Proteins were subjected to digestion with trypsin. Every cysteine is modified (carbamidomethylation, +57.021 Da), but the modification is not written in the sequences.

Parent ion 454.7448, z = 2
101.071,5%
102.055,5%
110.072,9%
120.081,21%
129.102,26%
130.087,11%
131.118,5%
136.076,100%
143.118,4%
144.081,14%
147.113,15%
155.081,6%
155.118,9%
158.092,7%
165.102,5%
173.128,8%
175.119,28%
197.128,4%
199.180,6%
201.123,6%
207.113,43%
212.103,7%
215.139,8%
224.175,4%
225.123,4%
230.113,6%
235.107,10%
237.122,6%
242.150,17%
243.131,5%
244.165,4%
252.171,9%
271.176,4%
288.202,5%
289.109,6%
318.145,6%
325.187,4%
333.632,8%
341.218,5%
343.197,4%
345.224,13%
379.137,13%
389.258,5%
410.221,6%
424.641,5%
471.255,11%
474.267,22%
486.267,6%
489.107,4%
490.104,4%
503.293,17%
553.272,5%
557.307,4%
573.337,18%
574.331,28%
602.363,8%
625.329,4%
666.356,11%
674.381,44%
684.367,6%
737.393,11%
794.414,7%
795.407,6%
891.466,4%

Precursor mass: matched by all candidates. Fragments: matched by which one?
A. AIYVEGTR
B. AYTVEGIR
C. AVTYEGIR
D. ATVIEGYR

Option B, AYTVEGIR.

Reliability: near certain
Assignments: 102.055 [imm E], 136.076 [imm Y], 158.092 [y1-NH3+], 173.128 [int(TV-CO)], 175.119 [y1+], 201.123 [int(TV)], 207.113 [a2+], 235.107 [b2+], 271.176 [y2-NH3+], 288.202 [y2+], 318.145 [b3-H2O+], 345.224 [y3+], 410.221 [y7-H2O++], 474.267 [y4+], 573.337 [y5+], 674.381 [y6+]